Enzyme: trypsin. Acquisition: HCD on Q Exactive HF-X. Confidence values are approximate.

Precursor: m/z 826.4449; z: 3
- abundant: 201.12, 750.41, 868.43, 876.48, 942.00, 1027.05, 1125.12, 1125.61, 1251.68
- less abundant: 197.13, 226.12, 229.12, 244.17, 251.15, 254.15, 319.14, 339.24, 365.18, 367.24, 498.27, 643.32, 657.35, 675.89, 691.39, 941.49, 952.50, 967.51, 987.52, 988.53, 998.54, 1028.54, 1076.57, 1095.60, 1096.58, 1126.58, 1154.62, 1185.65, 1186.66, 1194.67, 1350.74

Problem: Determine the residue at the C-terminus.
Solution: Arginine, symbol R.

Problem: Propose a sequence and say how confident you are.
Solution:
* VEPVGLMTGSGVVGVKVPQFSFSR, probability 0.99

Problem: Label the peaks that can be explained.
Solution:
197.13	int PV
201.12	a2+
226.12	int PQ
229.12	b2+
254.15	int PVG
367.24	int PVGL
498.27	int PVGLM
643.32	y5+
675.89	y12++
750.41	y22+++
868.43	y7+
876.48	y17++
942.00	y18++
967.51	y8+
998.54	y19++
1027.05	y20++
1076.57	y21++
1095.60	y9+
1125.12	y22++
1194.67	y10+
1251.68	y11+
1350.74	y12+